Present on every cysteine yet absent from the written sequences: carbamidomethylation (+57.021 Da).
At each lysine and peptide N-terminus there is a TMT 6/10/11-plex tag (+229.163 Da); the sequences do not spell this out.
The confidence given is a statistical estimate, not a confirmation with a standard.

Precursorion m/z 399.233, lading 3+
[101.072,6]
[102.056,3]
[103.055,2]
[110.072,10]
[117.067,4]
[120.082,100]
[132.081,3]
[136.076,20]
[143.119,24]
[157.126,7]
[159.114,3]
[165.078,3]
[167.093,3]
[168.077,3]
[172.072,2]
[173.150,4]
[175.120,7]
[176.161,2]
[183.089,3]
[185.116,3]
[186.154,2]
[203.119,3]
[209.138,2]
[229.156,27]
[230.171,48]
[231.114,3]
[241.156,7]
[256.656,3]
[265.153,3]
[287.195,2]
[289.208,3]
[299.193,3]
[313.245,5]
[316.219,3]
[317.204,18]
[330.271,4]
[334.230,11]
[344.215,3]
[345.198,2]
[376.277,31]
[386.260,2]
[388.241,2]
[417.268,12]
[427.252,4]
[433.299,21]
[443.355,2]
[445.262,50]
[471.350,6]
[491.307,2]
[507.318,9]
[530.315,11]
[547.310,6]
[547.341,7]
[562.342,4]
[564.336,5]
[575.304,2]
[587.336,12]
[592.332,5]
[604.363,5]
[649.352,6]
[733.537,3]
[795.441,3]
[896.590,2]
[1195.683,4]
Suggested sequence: SQFGNGK
P(correct): 0.99
Runners-up: -
Modifications: only the fixed ones | Elemental formula: C47[13C]8H88N12[15N]2O15 | Calculated monoisotopic mass: 1194.6763 Da | Bond coverage: 6 of 6 | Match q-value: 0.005 | Source protein: peptidylprolyl isomerase (H16_A1514, Q0KBH5) | Order not shown by the fragments: none
Peak assignments:
101.072: immonium Q
120.082: immonium F
172.072: int GN
230.171: intact tag
289.208: a1
317.204: b1
376.277: y1
417.268: a2
427.252: b2-H2O
433.299: y2
445.262: b2
530.315: y3-NH3
547.341: y3
564.336: a3
575.304: b3-NH3
587.336: y4-NH3
592.332: b3
604.363: y4
649.352: b4
1195.683: parent

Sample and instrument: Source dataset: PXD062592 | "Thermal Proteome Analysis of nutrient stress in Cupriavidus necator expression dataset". Source species: Cupriavidus necator H16. Sample details: strain: H16; material: cells. Cleavage enzyme: trypsin. The spectra were recorded on Q Exactive. Fragment m/z values are singly charged equivalents where a charge could be assigned, and as recorded otherwise.